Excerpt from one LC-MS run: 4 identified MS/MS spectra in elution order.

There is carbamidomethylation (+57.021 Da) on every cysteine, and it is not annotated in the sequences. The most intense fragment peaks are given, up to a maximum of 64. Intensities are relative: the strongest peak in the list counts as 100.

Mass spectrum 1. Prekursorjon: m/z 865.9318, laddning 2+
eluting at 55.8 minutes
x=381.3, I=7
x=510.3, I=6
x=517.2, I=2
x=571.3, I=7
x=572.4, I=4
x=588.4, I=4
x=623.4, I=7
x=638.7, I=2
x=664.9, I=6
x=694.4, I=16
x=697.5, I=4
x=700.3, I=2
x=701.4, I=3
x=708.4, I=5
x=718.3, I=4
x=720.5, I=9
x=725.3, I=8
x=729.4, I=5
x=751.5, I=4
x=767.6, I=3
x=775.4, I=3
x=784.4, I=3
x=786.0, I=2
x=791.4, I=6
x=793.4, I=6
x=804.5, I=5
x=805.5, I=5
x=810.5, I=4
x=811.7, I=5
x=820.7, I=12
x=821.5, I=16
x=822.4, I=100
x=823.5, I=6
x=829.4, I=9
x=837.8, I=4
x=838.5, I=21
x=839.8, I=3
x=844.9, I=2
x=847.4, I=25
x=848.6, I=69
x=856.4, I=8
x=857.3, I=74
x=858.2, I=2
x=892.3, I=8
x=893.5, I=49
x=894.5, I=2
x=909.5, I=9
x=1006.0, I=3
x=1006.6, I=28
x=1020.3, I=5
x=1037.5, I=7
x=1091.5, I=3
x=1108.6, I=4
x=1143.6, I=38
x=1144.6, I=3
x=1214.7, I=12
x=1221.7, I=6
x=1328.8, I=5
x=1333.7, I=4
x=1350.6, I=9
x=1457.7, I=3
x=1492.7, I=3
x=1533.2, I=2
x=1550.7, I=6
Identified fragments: y3+ (381.3) | y4+ (510.3) | y5+ (623.4) | y6+ (694.4) | y7+ (822.4) | y8+ (893.5) | y9+ (1006.6) | y10+ (1143.6) | y11+ (1214.7) | y12+ (1328.8) | y12++ (664.9) | y13+ (1457.7) | y13++ (729.4) | y14++ (786.0) | b4+ (517.2) | b5+ (588.4) | b6+ (725.3) | b7+ (838.5) | b8+ (909.5) | b9+ (1037.5) | b10+ (1108.6) | b11+ (1221.7) | b12+ (1350.6) | b14+ (1550.7) | y7-H2O+ (804.5) | y13-H2O++ (720.5) | b5-NH3+ (571.3) | b6-NH3+ (708.4) | b7-NH3+ (821.5) | b8-NH3+ (892.3) | b10-NH3+ (1091.5) | b12-NH3+ (1333.7) | a7+ (810.5) | precursor-H2O++ (857.3) | y7+ iso1 (823.5) | y8+ iso1 (894.5) | y10+ iso1 (1144.6)
Top hit: CLENAHLAQALEAER[+6.0201]
Assignment confidence: near certain
Formula: C65[13C]6H117N23O25S
Order not fixed by the main ion series: A13-E14

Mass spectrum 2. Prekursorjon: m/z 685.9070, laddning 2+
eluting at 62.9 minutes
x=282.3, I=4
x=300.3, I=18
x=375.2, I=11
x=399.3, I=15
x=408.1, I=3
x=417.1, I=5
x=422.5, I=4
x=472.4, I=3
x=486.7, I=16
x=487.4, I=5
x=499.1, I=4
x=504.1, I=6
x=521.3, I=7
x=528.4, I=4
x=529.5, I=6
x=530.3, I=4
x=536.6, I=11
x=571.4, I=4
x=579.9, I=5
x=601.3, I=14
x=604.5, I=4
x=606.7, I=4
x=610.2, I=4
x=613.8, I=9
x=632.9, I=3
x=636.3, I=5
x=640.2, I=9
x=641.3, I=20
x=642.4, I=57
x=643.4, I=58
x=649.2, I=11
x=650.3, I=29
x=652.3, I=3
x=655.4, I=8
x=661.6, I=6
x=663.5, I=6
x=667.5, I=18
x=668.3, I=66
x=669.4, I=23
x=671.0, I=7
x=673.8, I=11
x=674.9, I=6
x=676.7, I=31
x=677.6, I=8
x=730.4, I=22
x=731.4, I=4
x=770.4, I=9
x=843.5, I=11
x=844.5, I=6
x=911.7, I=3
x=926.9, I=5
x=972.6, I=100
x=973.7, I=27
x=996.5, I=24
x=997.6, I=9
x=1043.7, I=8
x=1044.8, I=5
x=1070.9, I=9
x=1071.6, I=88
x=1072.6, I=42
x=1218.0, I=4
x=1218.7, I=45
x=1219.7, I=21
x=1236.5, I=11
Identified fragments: y2+ (300.3) | y3+ (399.3) | y4+ (528.4) | y5+ (641.3) | y6+ (770.4) | y8+ (996.5) | y9++ (579.9) | y10++ (636.3) | b3+ (375.2) | b4+ (472.4) | b5+ (601.3) | b6+ (730.4) | b7+ (843.5) | b8+ (972.6) | b9+ (1071.6) | b9++ (536.6) | b10+ (1218.7) | y2-H2O+ (282.3) | a9+ (1043.7) | precursor-H2O++ (676.7) | b6+ iso1 (731.4) | b7+ iso1 (844.5) | b8+ iso1 (973.7) | y8+ iso1 (997.6) | b9+ iso1 (1072.6) | b10+ iso1 (1219.7)
Top hit: VLR[+6.0201]PEELEVFK[+6.0201]
Assignment confidence: near certain
Formula: C51[13C]12H103N15O18
Order not fixed by the main ion series: none

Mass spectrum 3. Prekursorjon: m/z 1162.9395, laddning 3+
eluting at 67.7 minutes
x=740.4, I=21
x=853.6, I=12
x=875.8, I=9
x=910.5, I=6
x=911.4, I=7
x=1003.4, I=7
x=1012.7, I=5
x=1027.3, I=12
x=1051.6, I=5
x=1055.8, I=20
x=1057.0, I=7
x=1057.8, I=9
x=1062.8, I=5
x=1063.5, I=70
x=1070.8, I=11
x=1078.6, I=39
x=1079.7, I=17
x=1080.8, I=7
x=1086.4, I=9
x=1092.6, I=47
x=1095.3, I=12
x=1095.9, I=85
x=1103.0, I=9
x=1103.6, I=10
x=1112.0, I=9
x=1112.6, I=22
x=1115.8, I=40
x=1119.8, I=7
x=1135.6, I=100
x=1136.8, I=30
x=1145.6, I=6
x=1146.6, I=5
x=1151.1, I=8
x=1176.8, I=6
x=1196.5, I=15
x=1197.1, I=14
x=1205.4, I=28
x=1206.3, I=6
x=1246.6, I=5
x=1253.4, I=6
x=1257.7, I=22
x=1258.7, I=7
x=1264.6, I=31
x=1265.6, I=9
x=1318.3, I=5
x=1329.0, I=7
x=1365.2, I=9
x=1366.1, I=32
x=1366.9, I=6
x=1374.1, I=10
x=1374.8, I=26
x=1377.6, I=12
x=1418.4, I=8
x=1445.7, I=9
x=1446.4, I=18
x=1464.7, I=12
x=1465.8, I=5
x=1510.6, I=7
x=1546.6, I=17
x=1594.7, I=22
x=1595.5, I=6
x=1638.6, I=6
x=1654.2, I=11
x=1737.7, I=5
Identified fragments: y6+ (740.4) | y7+ (853.6) | y9+ (1078.6) | y10+ (1135.6) | y11+ (1264.6) | y12+ (1377.6) | y13+ (1464.7) | y16+ (1737.7) | y22++ (1115.8) | y26++ (1366.1) | y27++ (1445.7) | y28++ (1510.6) | y30++ (1594.7) | y30+++ (1063.5) | y31+++ (1092.6) | b10+ (1095.3) | b11+ (1257.7) | b17++ (875.8) | b21++ (1055.8) | b22++ (1112.0) | b23++ (1176.8) | b24++ (1205.4) | b27++ (1374.1) | b30++ (1546.6) | b32++ (1654.2) | y11-H2O+ (1246.6) | y9+ iso1 (1079.7) | y10+ iso1 (1136.8) | b11+ iso1 (1258.7) | y11+ iso1 (1265.6) | y13+ iso1 (1465.8)
Top hit: VLSPAECPQLR[+6.0201]PPGAAVATTSLEGPQLSQESQR[+6.0201]
Assignment confidence: near certain
Formula: C135[13C]12H244N44O51S
Order not fixed by the main ion series: V1-L2, P4-A5, P8-L10, P12-V17, A18-T20, P25-Q26, S28-E30, S31-Q32

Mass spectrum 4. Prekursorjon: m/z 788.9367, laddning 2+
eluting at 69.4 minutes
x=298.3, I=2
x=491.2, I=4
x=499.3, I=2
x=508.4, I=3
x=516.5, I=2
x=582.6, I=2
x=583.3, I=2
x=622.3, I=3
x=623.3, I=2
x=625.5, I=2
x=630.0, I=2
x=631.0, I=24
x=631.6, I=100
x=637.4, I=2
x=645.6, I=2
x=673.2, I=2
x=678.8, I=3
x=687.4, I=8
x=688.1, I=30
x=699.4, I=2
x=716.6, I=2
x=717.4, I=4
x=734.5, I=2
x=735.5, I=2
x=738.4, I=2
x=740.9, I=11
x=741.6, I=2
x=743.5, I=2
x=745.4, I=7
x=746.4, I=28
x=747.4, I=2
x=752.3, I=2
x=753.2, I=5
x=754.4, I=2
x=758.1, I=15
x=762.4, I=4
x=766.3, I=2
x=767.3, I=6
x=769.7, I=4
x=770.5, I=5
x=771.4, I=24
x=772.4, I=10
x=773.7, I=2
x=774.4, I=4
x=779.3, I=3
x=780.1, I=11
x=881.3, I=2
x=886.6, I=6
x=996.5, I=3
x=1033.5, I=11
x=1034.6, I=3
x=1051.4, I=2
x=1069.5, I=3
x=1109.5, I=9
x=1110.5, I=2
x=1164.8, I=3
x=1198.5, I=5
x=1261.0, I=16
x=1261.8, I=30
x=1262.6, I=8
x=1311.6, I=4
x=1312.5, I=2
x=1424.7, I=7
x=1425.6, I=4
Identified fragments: y4+ (508.4) | y5+ (637.4) | y6+ (771.4) | y7+ (886.6) | y8+ (1033.5) | y9+ (1164.8) | y10+ (1261.8) | y10++ (631.6) | y11++ (688.1) | b9+ (1069.5) | b10+ (1198.5) | b11+ (1311.6) | b12+ (1424.7) | y4-NH3+ (491.2) | b3-H2O+ (298.3) | precursor-H2O++ (780.1) | y6+ iso1 (772.4) | y8+ iso1 (1034.6) | y10+ iso1 (1262.6) | b11+ iso1 (1312.5) | b12+ iso1 (1425.6)
Top hit: TTLPMFDK[+6.0201]EELLK[+6.0201]
Assignment confidence: near certain
Formula: C59[13C]12H117N15O22S
Order not fixed by the main ion series: none

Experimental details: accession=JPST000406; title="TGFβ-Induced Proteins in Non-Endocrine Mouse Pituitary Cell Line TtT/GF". Sample origin: Mus musculus. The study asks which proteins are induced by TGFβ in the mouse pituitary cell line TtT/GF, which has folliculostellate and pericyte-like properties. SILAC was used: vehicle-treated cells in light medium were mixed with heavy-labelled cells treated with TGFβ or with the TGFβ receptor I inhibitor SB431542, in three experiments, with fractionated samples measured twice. Experimental condition: strain: TtT/GF; material: cultured cells; silac mix: vehicle (light) and SB431542 TGFβ receptor I inhibitor (heavy); fraction: fraction 5. The digestion used trypsin. Acquisition was done on LTQ Orbitrap. Expect fragment mass errors of up to 0.5 m/z.